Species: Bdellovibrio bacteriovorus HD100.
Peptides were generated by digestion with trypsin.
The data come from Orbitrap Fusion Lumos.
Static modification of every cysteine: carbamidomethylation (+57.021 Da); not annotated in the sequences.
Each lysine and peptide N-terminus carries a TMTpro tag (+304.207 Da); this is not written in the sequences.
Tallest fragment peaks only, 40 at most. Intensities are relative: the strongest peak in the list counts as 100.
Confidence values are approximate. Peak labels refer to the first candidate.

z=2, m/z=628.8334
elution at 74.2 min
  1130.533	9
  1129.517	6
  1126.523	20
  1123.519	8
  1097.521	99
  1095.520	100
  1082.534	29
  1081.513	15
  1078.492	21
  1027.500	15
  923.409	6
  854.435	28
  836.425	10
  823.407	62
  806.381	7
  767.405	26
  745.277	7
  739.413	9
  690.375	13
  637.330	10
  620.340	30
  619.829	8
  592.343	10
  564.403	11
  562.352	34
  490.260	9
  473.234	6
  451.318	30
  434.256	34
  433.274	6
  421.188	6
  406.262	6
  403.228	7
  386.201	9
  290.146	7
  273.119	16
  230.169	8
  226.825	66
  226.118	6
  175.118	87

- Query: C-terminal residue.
  That is arginine (R).

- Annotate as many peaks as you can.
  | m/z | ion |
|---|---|
| 175.118 | y(1) +R |
| 290.146 | y(2) +D |
| 403.228 | y(3) +L |
| 490.260 | y(4) +S |
| 637.330 | y(5) +F |
| 823.407 | y(6) +W |
| 434.256 | b(1) +E |
| 620.340 | b(2) +W |
| 767.405 | b(3) +F |
| 854.435 | b(4) +S |
| 273.119 | y(2)-NH3 |
| 386.201 | y(3)-NH3 |
| 473.234 | y(4)-NH3 |
| 806.381 | y(6)-NH3 |
| 836.425 | b(4)-H2O |
| 406.262 | a(1) |
| 592.343 | a(2) |
| 739.413 | a(3) |
| 619.829 | p-H2O²⁺ |
| 421.188 | int(WFS) |

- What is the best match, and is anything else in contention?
  EWFSLDR - 0.99

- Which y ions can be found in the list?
  y1, y2, y3, y4, y5 and y6.

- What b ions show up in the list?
  b1, b2, b3 and b4.

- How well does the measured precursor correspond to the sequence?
  The deviation from the calculated m/z of 628.8334 is +0.1 ppm.